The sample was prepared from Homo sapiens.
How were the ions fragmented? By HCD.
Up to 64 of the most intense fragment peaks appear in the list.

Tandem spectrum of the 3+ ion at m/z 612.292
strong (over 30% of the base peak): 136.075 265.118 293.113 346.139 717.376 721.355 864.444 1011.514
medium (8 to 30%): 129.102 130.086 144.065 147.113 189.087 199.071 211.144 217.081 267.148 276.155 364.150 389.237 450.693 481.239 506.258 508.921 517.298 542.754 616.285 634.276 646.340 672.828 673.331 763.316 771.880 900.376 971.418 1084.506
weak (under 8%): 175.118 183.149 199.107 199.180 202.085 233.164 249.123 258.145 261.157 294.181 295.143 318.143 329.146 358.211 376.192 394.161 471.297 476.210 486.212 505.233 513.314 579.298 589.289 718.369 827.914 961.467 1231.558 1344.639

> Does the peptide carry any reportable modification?
No modifications to list.

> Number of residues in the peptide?
Residues: 16.

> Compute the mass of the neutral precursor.
It is 1833.854 Da, since (m/z − 1.00728) × 3 gives that value.

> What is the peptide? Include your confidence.
1. YETPLFLAHEEESGGR (0.99)

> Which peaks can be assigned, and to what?
y1 175.118; y4 376.192; y5 505.233; y6 634.276; y7 763.316; y8 900.376; y8(2+) 450.693; y9 971.418; y9(2+) 486.212; y10 1084.506; y10(2+) 542.754; y11 1231.558; y11(2+) 616.285; y12 1344.639; y12(2+) 672.828; y13(2+) 721.355; y13(3+) 481.239; y14(2+) 771.880; b2 293.113; b3 394.161; b7 864.444; a2 265.118; internal-PL-CO 183.149; internal-ES-CO 189.087; internal-ES-H2O 199.071; internal-TP 199.107; internal-PL 211.144; internal-ES 217.081; internal-LF-CO 233.164; internal-LF 261.157; internal-PLF 358.211; internal-PLFL 471.297; imm Y 136.075; y12(2+) isotope 673.331